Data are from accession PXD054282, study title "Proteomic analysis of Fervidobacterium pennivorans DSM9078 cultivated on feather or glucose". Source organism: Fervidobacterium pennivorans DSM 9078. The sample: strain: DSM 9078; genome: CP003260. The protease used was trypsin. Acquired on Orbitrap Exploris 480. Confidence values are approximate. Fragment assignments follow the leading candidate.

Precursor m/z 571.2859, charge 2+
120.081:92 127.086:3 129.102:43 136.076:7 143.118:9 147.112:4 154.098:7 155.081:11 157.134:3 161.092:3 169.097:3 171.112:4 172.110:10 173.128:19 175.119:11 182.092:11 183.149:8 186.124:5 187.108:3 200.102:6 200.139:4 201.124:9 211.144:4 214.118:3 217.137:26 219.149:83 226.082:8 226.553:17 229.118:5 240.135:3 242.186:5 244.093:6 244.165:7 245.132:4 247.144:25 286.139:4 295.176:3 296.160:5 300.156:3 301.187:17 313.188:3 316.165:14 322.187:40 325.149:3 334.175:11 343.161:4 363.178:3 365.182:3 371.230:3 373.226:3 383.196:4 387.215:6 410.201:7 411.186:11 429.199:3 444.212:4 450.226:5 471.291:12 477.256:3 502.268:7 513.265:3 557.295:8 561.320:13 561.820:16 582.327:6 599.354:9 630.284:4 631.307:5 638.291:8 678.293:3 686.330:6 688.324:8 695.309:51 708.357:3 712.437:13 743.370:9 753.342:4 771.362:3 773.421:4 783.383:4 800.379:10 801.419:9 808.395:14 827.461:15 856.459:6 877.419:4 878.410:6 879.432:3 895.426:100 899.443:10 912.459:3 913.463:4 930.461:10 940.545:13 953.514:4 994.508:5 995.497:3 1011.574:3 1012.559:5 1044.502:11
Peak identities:
175.119 → y1 +R
322.187 → y2 +F
638.291 → y5 +SND
695.309 → y6 +G
808.395 → y7 +I
895.426 → y8 +S
247.144 → b2 +FV
334.175 → b3 +S
877.419 → y8-H2O
316.165 → b3-H2O
688.324 → b7-NH3
219.149 → a2
143.118 → internal IG-CO
169.097 → internal VS-H2O
171.112 → internal IG
173.128 → internal SI-CO
187.108 → internal VS
201.124 → internal SI
120.081 → imm(F)
Candidates:
  FVSIGSNDFR	near certain
Chemical formula: C51H76N14O16; Precursor mass error: +0.8 ppm; Share of listed intensity explained: 48%; Backbone bonds with an ion: 6 of 9; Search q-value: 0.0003; Protein's organism: Fervidobacterium pennivorans; Measured neutral mass: 1140.557 Da
Likely also present: QALDIQGLGPK/2 at m/z 570.32, with y1 147.112, b2 200.102, y2 244.165, y3 301.187, b3 313.188, y5 471.291, y6 599.354, y7 712.437, y8 827.461, y9 940.545